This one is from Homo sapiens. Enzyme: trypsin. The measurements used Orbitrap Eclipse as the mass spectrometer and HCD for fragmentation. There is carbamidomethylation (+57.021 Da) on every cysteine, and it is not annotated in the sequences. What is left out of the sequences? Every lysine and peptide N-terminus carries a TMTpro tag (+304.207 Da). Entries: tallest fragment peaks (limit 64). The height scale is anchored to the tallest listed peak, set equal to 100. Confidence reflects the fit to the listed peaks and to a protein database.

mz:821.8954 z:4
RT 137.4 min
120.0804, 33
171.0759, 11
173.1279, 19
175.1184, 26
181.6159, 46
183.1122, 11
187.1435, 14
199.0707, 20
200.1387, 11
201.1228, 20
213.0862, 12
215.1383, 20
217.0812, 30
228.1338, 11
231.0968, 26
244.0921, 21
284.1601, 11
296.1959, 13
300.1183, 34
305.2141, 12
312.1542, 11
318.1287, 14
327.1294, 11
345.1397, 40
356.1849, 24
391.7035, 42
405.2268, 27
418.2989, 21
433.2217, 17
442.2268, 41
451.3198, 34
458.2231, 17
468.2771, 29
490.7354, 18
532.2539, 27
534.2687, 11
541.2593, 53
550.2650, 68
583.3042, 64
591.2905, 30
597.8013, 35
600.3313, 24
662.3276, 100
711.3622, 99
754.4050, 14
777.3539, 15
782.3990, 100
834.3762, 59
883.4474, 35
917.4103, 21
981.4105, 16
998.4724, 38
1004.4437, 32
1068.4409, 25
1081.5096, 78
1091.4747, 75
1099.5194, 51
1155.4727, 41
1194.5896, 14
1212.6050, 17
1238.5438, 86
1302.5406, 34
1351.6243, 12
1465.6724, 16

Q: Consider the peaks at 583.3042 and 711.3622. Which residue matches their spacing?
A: A gap of 128.0580 fits glutamine (Q), residue mass 128.0586.

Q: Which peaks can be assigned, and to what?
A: y1 +R (175.1184), y3 +MV (405.2268), y4 +E (534.2687), y5 +G (591.2905), y6 +A (662.3276), y7 +D (777.3539), y8 +G (834.3762), y9 +M(+15.99) (981.4105), y10 +S (1068.4409), y11 +S (1155.4727), y12 +F (1302.5406), y25²⁺ (1351.6243), b1 +Y (468.2771), b2 +D (583.3042), b3 +Q (711.3622), b4 +A (782.3990), b5 +T (883.4474), b6 +D (998.4724), b7 +T (1099.5194), b8 +I (1212.6050), y9-CH4SO (917.4103), y10-CH4SO (1004.4437), y11-CH4SO (1091.4747), y12-CH4SO (1238.5438), y14-CH4SO (1465.6724), b7-H2O (1081.5096), b8-H2O (1194.5896), a4 (754.4050), int(TV-CO) (173.1279), int(TV-H2O) (183.1122), int(TI-CO) (187.1435), int(TD-H2O) (199.0707), int(NI-CO) (200.1387), int(TV) (201.1228), int(TE-H2O) (213.0862), int(TI) (215.1383), int(TD) (217.0812), int(NI) (228.1338), int(TE) (231.0968), int(DQ) (244.0921), int(TDT-H2O) (300.1183), int(TDT) (318.1287), int(TEN-H2O) (327.1294), int(TEN) (345.1397), int(TENI) (458.2231), imm F (120.0804), cleaved tag (305.2141)

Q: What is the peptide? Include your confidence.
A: YDQATDTILTVTENIFSSM(+15.99)GDAGEMVR
Confidence: 0.99
Could also be: none

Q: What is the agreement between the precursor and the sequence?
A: Theoretical m/z 821.8960; mass error -0.7 ppm.